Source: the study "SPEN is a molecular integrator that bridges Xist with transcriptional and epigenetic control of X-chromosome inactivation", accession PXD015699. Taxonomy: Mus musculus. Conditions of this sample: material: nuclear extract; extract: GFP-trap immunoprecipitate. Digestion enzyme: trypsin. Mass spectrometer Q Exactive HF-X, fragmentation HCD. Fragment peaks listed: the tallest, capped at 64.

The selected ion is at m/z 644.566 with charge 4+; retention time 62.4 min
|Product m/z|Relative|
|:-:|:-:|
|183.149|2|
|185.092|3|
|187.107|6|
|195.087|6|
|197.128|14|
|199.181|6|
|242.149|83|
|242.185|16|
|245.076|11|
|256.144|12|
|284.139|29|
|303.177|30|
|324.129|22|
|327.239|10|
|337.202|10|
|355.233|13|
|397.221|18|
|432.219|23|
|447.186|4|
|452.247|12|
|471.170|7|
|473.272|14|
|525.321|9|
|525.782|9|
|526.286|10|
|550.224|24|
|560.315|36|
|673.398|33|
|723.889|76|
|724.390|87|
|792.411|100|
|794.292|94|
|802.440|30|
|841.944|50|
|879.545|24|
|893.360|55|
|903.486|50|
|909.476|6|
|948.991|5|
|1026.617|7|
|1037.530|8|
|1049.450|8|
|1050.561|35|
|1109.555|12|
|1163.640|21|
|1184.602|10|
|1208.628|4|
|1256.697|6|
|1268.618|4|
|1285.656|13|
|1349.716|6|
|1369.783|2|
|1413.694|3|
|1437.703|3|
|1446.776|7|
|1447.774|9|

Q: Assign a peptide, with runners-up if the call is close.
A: HGEPEEDVVGLQTFQERLNSYK
P(correct): 0.99
Next best: none found

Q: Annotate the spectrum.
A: {"b2": 195.087, "b3": 324.129, "b8^2": 447.186, "int(PEED)": 471.170, "b5": 550.224, "y13^2": 792.411, "b7": 794.292, "y14^2": 841.944, "b8": 893.360, "y7": 909.476, "y16^2": 948.991, "y8": 1037.530, "b10": 1049.450, "y9": 1184.602, "y10-17": 1268.618, "y10": 1285.656}
Probable co-eluting peptide: GALLKPWLFTEIKEQR (3+, m/z 643.70): b3 242.149, y2 303.177, b4 355.233, y3 432.219, y4 560.315, y5 673.398, y6 802.440, b8 879.545, y7 903.486, b9 1026.617, y8 1050.561, y9 1163.640, b11 1256.697, y10 1349.716, b12 1369.783, y11 1446.776